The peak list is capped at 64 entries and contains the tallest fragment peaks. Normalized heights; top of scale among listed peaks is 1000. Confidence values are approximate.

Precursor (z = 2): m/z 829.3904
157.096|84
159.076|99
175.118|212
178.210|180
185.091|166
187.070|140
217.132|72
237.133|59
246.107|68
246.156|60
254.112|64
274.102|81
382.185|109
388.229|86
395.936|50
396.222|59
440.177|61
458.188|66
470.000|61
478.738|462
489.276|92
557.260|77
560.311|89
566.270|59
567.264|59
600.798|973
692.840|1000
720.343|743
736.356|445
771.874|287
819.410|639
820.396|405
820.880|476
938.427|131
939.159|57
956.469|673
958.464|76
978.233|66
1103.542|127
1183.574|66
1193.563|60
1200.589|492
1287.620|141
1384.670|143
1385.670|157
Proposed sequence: DASPSPFHVC(cam)ATAAAR
Probability: 99%
Mods: carbamidomethylation on C10 | Chemical formula: C70H108N22O23S | Error: -1.0 ppm | Intensity explained: 86% | Bonds covered: 14 of 15 | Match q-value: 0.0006 | Organism: Mycolicibacterium smegmatis | Measured neutral mass: 1656.766 Da | Cleavage: one end was not made by the enzyme
Annotation:
157.096	SP-CO internal
159.076	a2
175.118	y1
185.091	SP internal
187.070	b2
237.133	HV internal
246.107	a3
246.156	y2
274.102	b3
382.185	PFH internal
388.229	y4
440.177	b5-H2O
458.188	b5
478.738	y9++
489.276	y5
560.311	y6
566.270	PSPFH internal
600.798	y11++
692.840	y13++
720.343	y7
736.356	y14++
771.874	y15++
819.410	y8
820.880	parent-NH3++
938.427	b9
956.469	y9
1103.542	y10
1200.589	y11
1287.620	y12
1384.670	y13
1385.670	y13 isotope

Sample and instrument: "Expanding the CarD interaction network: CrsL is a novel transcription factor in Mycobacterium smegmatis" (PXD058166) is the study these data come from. The sample was prepared from Mycolicibacterium smegmatis. Sample conditions: material: cells; genotype: ApeB-FLAG; treatment: anhydrotetracycline induction; dose: 10 ng/mL anhydrotetracycline; time: exponential phase (6 h); medium: Middlebrook 7H9 with 0.2% glycerol and 0.05% Tween 80; extract: anti-FLAG immunoprecipitation eluate. Proteolytic enzyme: trypsin. The fragmentation method was HCD, and the measurements were made on Orbitrap Fusion Lumos.